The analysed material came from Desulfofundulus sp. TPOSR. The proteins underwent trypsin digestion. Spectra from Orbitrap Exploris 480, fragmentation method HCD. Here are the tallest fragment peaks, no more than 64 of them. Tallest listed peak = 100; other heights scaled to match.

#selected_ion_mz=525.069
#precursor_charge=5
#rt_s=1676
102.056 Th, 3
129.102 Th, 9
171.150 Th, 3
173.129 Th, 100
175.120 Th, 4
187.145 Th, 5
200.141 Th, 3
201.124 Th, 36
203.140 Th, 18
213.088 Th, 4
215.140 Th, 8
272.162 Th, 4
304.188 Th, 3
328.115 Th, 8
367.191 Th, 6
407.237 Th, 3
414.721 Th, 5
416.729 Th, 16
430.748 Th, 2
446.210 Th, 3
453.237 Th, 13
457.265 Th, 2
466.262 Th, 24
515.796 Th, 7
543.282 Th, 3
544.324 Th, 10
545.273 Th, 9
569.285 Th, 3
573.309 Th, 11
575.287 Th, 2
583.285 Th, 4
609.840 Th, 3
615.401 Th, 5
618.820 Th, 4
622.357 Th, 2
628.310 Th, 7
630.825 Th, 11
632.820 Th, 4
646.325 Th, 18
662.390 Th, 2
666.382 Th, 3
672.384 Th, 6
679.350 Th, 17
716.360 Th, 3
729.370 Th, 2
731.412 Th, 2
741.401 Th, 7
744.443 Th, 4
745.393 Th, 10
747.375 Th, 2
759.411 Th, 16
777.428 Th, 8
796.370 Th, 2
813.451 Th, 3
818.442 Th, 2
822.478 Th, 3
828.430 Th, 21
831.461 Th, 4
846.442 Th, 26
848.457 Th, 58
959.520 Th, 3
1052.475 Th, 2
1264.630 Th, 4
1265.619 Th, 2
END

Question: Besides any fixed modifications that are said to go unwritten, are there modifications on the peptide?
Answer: None.

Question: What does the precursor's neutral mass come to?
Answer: The expression (m/z − 1.00728) × 5 evaluates to 2620.309 Da.

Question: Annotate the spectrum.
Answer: 102.056 is imm(E); 175.120 is y1; 200.141 is b2; 328.115 is int PDD; 367.191 is y6^2+; 416.729 is y7^2+; 453.237 is y12^3+; 466.262 is y8^2+; 515.796 is y9^2+; 573.309 is y10^2+; 583.285 is b10^2+; 630.825 is y11^2+; 632.820 is b11^2+; 679.350 is y12^2+; 716.360 is y6-17; 796.370 is b14^2+; 1052.475 is b9; 1264.630 is b11

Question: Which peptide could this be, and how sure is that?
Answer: AKEYMDKGELVPDDVVVGMVRDR
Confidence in the match: confident, 99%
Other possibilities: none found

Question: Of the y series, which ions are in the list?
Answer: y1, y6, y7, y8, y9, y10, y11 and y12.